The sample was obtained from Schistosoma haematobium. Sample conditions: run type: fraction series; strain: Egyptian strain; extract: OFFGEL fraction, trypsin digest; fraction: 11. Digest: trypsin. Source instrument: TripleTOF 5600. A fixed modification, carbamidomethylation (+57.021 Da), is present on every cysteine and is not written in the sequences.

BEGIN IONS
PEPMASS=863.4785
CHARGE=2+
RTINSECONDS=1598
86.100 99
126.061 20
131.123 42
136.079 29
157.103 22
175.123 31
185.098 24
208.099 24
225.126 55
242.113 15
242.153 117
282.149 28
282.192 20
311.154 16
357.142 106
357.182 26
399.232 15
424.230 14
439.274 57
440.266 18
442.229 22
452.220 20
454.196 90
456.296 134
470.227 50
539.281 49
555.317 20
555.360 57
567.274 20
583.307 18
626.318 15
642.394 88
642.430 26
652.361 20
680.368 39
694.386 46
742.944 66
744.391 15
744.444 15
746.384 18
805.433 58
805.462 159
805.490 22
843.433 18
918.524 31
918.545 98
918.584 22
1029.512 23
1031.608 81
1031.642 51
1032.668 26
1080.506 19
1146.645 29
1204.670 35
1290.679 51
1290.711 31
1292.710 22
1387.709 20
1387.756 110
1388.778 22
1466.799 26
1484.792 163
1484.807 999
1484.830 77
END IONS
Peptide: IQPPSGDLLYSVPALR, probability 99%
PTMs: none | Elemental formula: C79H128N20O23 | Calculated monoisotopic mass: 1724.9461 Da | Mass error: -2.1 ppm | Intensity explained: 62% | Bonds covered: 10 of 15 | Measured neutral mass: 1724.942 Da
Peak identities: b(2)-NH3 at 225.126, internal PSG at 242.113, b(2) at 242.153, internal PSGD at 357.142, y(4)-NH3 at 439.274, internal PPSGD at 454.196, y(4) at 456.296, internal PSGDL at 470.227, y(5) at 555.360, internal PSGDLL at 583.307, y(6) at 642.394, y(13)²⁺ at 694.386, y(7) at 805.462, y(8) at 918.545, y(9) at 1031.608, y(10) at 1146.645, y(12) at 1290.711, y(13) at 1387.756, y(14)-H2O at 1466.799, y(14) at 1484.807